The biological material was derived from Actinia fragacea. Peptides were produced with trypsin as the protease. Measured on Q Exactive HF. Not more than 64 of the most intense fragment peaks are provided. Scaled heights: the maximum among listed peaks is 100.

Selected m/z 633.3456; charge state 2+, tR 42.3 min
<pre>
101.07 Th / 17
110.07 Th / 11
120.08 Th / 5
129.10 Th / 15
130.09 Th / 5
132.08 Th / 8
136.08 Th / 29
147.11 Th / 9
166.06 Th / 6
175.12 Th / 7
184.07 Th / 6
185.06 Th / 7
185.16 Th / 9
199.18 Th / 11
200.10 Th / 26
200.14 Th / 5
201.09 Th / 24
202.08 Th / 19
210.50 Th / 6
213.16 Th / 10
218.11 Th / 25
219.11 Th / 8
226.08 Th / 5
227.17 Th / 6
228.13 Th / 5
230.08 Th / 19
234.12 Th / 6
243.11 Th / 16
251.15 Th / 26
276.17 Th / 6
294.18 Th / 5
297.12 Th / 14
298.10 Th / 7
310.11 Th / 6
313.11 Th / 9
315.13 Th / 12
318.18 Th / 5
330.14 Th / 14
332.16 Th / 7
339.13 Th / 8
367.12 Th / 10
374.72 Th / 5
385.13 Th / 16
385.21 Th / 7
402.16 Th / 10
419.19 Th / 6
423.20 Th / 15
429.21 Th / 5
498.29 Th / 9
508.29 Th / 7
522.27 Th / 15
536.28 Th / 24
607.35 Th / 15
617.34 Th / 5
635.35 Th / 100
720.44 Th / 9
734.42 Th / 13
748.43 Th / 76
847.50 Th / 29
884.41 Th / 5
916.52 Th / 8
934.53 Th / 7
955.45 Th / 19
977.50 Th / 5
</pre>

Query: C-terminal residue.
The residue is alanine (A).

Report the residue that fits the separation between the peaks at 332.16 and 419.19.
A gap of 87.03 fits serine (S), residue mass 87.03.

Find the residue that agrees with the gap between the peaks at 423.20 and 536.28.
Gap 113.08: leucine or isoleucine (L/I), residue mass 113.08.

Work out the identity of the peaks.
218.11 = y2, 332.16 = y3, 419.19 = y4, 251.15 = b2, 423.20 = b4, 536.28 = b5, 635.35 = b6, 318.18 = b6++, 748.43 = b7, 374.72 = b7++, 847.50 = b8, 934.53 = b9, 200.10 = y2-H2O, 201.09 = y2-NH3, 315.13 = y3-NH3, 402.16 = y4-NH3, 617.34 = b6-H2O, 916.52 = b9-H2O, 508.29 = a5, 607.35 = a6, 720.44 = a7, 184.07 = internal SN-H2O, 185.16 = internal LV-CO, 202.08 = internal SN, 213.16 = internal LV, 243.11 = internal NQ, 310.11 = internal HGD, 330.14 = internal SNQ, 385.21 = internal GDLV, 429.21 = internal VSNQ, 101.07 = imm Q, 110.07 = imm H

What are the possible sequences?
LHGDLVIVSNQA
Conf.: 99%

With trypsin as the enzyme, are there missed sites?
No missed sites.

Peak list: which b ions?
b2, b4, b5, b6, b7, b8 and b9.

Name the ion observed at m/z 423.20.
The annotation at m/z 423.20 is b4, which stands for the first 4 residues (LHGD), charge 1+.